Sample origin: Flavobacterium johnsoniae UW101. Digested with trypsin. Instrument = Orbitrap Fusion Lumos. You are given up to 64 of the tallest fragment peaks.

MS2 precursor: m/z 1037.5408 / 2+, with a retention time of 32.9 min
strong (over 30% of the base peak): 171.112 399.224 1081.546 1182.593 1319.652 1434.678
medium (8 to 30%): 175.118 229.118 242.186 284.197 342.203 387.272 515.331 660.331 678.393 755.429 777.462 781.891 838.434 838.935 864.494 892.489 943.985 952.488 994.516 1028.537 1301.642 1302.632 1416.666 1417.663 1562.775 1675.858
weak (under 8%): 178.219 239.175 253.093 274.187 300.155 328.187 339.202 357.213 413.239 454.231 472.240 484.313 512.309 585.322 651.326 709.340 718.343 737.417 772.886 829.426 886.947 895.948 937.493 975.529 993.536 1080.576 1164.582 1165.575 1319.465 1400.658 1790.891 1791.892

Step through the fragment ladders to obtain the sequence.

At charge 2+, a precursor m/z of 1037.5408 gives a neutral mass of 2073.067 Da.

Series: y; read from: C-terminus; start: water plus a proton (19.018):
y1 175.118: +156.100 = R
y2 274.187: +99.069 = V
y3 387.272: +113.085 = L/I
y4 515.331: +128.059 = Q
y5 678.393: +163.062 = Y
y6 777.462: +99.069 = V
y7 937.493: +160.031 = C(+57.02)
y8 994.516: +57.023 = G
y9 1081.546: +87.030 = S
y10 1182.593: +101.047 = T
y11 1319.652: +137.059 = H
y12 1434.678: +115.026 = D
y13 1562.775: +128.097 = K
y14 1675.858: +113.083 = L/I
y15 1790.891: +115.033 = D
Delta mass, final y ion to intact peptide (MH+): 283.18 = an unresolved gap

The b ions, taken from the N-terminus, build up from a proton (1.007):
b2 171.112: +170.105 = a gap that may be A + V, or G + L/I (this step gives no order)
b3 284.197: +113.085 = L/I
b4 399.224: +115.027 = D
b5 512.309: +113.085 = L/I
b7 755.429: +243.120 = a gap that may be D + K, or G + W, or R + S (this step gives no order)
b8 892.489: +137.060 = H
b9 993.536: +101.047 = T
b10 1080.576: +87.040 = S

These singly charged ions give only part of the sequence: [170.105]LDLKDHTSGC[+57.0215]VYQLVR. Mass does not tell L from I, so L stands for either.

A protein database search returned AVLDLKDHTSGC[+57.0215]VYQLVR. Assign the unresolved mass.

170.105 Da is AV, whose residues add up to 170.106.
The peptide's calculated mass is 2073.068 Da.

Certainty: high, 99%
Assigned peaks: 171.11 = b_2+; 175.12 = y_1+; 229.12 = int(LD); 242.19 = int(LK); 253.09 = int(DH); 274.19 = y_2+; 284.20 = b_3+; 328.19 = int(VLD); 342.20 = int(LDL); 357.21 = int(DLK); 387.27 = y_3+; 399.22 = b_4+; 472.24 = int(DLKD); 484.31 = a_5+; 512.31 = b_5+; 515.33 = y_4+; 651.33 = y_11-H2O++; 660.33 = y_11++; 678.39 = y_5+; 737.42 = b_7-H2O+; 755.43 = b_7+; 772.89 = y_13-H2O++; 777.46 = y_6+; 781.89 = y_13++; 829.43 = y_14-H2O++; 838.43 = y_14++; 838.94 = y_14++ 13C; 864.49 = a_8+; 886.95 = y_15-H2O++; 892.49 = b_8+; 895.95 = y_15++; 937.49 = y_7+; 952.49 = y_16++; 975.53 = b_9-H2O+; 993.54 = b_9+; 994.52 = y_8+; 1028.54 = parent-H2O++; 1080.58 = b_10+; 1081.55 = y_9+; 1164.58 = y_10-H2O+; 1165.58 = y_10-NH3+; 1182.59 = y_10+; 1301.64 = y_11-H2O+; 1302.63 = y_11-NH3+; 1319.65 = y_11+; 1416.67 = y_12-H2O+; 1417.66 = y_12-NH3+; 1434.68 = y_12+; 1562.78 = y_13+; 1675.86 = y_14+; 1790.89 = y_15+; 1791.89 = y_15+ 13C